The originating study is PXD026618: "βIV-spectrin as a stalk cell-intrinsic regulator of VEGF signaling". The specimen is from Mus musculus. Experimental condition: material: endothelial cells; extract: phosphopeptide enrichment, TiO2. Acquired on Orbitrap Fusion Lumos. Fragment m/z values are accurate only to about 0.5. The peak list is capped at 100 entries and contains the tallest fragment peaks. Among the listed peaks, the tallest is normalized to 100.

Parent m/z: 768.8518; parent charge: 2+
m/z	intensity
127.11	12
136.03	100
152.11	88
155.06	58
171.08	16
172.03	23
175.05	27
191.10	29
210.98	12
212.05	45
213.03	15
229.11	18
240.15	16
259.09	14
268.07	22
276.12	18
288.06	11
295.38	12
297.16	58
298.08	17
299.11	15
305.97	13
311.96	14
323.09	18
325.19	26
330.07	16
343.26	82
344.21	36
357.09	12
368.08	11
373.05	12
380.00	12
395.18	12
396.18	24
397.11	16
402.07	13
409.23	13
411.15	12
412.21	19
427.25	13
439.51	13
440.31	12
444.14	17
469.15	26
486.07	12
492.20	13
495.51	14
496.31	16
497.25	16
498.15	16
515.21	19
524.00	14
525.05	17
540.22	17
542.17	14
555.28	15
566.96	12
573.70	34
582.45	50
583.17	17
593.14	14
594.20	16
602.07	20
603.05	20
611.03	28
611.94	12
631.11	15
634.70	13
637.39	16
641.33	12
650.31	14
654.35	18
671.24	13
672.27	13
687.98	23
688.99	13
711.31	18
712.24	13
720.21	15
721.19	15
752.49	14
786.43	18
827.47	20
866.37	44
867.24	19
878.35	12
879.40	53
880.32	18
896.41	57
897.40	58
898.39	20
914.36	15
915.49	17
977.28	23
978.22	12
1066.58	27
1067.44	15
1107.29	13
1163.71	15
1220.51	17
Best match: AFGPGLQGGNAGS[Phospho]PAR (0.99)
Modified residues: phosphorylation on S13
Calculated monoisotopic mass: 1535.6882 Da
Precursor error: +0.5 ppm
From protein: Filamin-A (Flna, Q8BTM8)
Species: Mus musculus
Measured neutral mass: 1535.689 Da
Residues the ladder does not order: A1-G3, G5-Q7, N10-S13, P14-A15
Interpreted peaks:
y1: 175.05
a2: 191.10
y2-NH3: 229.11
b3: 276.12
y3-H2O: 325.19
y3: 343.26
b4: 373.05
y4-H3PO4 or b5-H2O: 412.21
y5-H3PO4: 469.15
y4-H2O: 492.20
y6-H3PO4: 540.22
y13-H3PO4(2+): 582.45
b7-NH3 or y7-H3PO4: 654.35
b7: 671.24
y8-H3PO4 or b8-NH3: 711.31
y7: 752.49
y9: 866.37
y9 M+1: 867.24
y10-H3PO4: 896.41
y12-H3PO4: 1066.58
y12-H3PO4 M+1: 1067.44
y13-H3PO4: 1163.71
y14-H3PO4: 1220.51